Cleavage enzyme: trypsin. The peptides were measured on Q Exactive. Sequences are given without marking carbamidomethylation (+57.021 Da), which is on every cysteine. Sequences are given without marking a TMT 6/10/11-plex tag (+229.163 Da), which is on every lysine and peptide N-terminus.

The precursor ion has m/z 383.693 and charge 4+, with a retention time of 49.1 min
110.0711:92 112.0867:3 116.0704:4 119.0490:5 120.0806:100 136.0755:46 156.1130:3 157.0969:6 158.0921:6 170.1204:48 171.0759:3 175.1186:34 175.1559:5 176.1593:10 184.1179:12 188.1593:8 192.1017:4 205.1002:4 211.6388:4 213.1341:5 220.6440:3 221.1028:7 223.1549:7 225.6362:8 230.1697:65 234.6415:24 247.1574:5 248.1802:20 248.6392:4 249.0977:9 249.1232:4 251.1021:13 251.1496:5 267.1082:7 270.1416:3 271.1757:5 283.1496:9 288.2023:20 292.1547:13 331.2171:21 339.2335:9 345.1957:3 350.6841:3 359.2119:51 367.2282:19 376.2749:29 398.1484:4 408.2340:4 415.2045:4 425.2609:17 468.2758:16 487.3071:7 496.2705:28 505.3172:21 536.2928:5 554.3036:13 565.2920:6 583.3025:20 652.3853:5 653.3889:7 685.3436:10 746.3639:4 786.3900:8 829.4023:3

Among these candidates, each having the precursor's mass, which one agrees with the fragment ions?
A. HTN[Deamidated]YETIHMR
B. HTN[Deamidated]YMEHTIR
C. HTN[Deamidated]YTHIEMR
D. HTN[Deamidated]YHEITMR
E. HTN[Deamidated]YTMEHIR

Answer: E, HTN[Deamidated]YTMEHIR. Per candidate, the matched b and y ions number 9 for A, 10 for B, 10 for C, 9 for D and 14 for E.

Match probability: 0.99
Assignments:
ion	m/z
y1	175.1186
y2	288.2023
y3	425.2609
y3 2+	213.1341
y4	554.3036
y5	685.3436
y6	786.3900
b1	367.2282
b1 2+	184.1179
b2	468.2758
b2 2+	234.6415
b3	583.3025
b3 2+	292.1547
b4	746.3639
y1-NH3	158.0921
y2-NH3	271.1757
y3-NH3	408.2340
y4-H2O	536.2928
b2-H2O 2+	225.6362
b3-H2O	565.2920
b3-H2O 2+	283.1496
b5-H2O	829.4023
b5-H2O 2+	415.2045
a1	339.2335
internal HI-CO	223.1549
internal EH-H2O	249.0977
internal HI	251.1496
internal EH	267.1082
internal MEH	398.1484
Imm-H	110.0711
Imm-R-NH3	112.0867
Imm-Y	136.0755
intact tag	230.1697